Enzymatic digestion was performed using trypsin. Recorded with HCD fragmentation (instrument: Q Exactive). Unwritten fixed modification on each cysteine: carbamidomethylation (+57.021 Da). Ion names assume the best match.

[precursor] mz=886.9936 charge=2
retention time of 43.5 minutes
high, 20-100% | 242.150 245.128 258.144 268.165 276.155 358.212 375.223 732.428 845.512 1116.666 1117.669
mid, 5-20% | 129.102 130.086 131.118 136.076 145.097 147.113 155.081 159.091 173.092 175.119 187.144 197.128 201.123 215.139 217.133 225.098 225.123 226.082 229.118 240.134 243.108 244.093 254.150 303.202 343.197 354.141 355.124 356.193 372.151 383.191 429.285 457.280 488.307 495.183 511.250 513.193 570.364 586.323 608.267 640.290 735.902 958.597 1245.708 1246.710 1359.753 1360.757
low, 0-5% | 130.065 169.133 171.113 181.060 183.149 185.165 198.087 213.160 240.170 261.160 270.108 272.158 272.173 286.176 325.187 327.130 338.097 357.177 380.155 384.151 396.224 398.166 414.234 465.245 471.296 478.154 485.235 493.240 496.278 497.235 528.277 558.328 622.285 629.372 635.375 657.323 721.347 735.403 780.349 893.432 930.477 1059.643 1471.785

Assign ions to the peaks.
- 147.113: y1
- 276.155: y2
- 375.223: y3
- 488.307: y4
- 635.375: y5
- 732.428: y6
- 845.512: y7
- 958.597: y8
- 1059.643: y9
- 1116.666: y10
- 1245.708: y11
- 1359.753: y12
- 173.092: b2
- 286.176: b3
- 414.234: b4
- 528.277: b5
- 657.323: b6
- 129.102: y1-H2O
- 130.086: y1-NH3
- 258.144: y2-H2O
- 735.403: y13-H2O++
- 155.081: b2-H2O
- 268.165: b3-H2O
- 396.224: b4-H2O
- 511.250: b5-NH3
- 640.290: b6-NH3
- 145.097: a2
- 185.165: int. LV-CO
- 187.144: int. TI-CO
- 197.128: int. TI-H2O
- 201.123: int. VE-CO
- 213.160: int. LV
- 215.139: int. TI
- 217.133: int. PF-CO
- 226.082: int. NE-H2O
- 229.118: int. VE
- 242.150: int. IQ
- 243.108: int. QN
- 244.093: int. NE
- 245.128: int. PF
- 254.150: int. GTL-H2O
- 261.160: int. FL
- 272.158: int. GTL
- 325.187: int. TIQ-H2O
- 343.197: int. TIQ
- 354.141: int. QNE-H2O
- 356.193: int. IQN
- 358.212: int. LPF
- 372.151: int. QNE
- 457.280: int. PFLV
- 471.296: int. LLPF
- 485.235: int. IQNE
- 586.323: int. PFLVE
- 735.902: y13-H2O++ M+1
- 1117.669: y10 M+1
- 1246.710: y11 M+1
- 1360.757: y12 M+1

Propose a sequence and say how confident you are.
ATIQNEGTLLPFLVEK (99%)

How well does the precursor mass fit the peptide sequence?
m/z calculated: 886.9933. Resulting error: +0.4 ppm.

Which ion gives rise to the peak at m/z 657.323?
m/z 657.323 is labelled b6, which refers to the first 6 residues (ATIQNE), charge 1+.

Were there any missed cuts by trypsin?
Missed sites: 0.